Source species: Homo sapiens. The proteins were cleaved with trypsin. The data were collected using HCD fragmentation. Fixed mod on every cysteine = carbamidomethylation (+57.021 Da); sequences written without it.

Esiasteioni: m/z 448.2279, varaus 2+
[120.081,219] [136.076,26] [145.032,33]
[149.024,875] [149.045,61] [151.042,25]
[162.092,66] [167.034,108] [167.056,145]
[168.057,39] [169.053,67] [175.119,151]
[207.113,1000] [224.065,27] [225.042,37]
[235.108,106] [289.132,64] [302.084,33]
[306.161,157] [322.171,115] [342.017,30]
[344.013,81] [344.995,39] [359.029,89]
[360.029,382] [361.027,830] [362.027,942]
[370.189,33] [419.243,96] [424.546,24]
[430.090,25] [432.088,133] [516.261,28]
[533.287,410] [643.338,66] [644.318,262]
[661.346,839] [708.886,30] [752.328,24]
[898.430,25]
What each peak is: y1 +R at 175.119; y2 +M at 306.161; y3 +I at 419.243; y4 +N at 533.287; y5 +Q at 661.346; b2 +SF at 235.108; y2-NH3 at 289.132; y4-NH3 at 516.261; y5-NH3 at 644.318; a2 at 207.113; F immonium at 120.081
ID: SFQNIMR
Estimated probability: 99%
Mods: none
Elemental formula: C38H62N12O11S
Calculated monoisotopic mass: 894.4382 Da
Error: +3.4 ppm
Explained intensity: 43%
Protein: Retinoblastoma-like protein 2 (RBL2, Q08999)
Position in protein: 908-914
Organism: Homo sapiens
Order taken from the database: S1-F2